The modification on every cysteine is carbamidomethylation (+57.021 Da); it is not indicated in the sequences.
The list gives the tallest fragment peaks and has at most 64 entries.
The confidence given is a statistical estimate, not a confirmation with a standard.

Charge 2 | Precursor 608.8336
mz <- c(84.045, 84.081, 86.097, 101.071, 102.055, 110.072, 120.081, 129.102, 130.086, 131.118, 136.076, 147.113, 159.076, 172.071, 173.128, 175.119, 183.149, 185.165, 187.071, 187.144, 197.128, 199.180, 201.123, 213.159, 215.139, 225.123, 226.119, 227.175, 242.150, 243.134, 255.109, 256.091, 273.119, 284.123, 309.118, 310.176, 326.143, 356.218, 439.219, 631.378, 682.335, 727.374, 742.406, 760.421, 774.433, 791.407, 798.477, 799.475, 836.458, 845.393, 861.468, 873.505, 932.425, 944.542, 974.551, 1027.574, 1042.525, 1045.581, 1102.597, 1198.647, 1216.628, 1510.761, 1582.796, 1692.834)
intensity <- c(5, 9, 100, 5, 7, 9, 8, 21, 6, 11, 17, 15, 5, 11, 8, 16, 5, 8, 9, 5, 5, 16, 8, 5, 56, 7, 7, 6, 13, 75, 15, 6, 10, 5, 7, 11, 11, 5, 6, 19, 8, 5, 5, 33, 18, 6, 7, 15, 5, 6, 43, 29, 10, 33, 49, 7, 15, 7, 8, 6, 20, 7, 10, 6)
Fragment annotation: 175.119 y(1), 631.378 y(5), 760.421 y(6), 873.505 y(7), 944.542 y(8), 1045.581 y(9), 1102.597 y(10), 172.071 b(2), 273.119 b(3), 742.406 y(6)-H2O, 1027.574 y(9)-H2O, 255.109 b(3)-H2O, 256.091 b(3)-NH3, 326.143 b(4)-H2O, 356.218 ELI internal, 84.045 immonium E-H2O, 86.097 immonium L/I, 102.055 immonium E
Proposed sequence: NGTALQ[Deamidated]TELIR - 0.90
Formula: C51H89N15O19
Calculated mass: 1215.6459 Da
Backbone bonds with an ion: 7 of 10
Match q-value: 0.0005
Measured neutral mass: 1215.653 Da
Stretches of unproven order: T7-I10

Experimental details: The biological source of the sample is Arabidopsis thaliana. Recorded for this sample: strain: Col-0; material: root; treatment: biotin 150 µM, 1 h; extract: streptavidin pull-down of biotinylated proteins. Digestion enzyme: trypsin. Instrument = Q Exactive HF. Processing: isotope clusters collapsed and converted to charge 1; other peaks left as measured.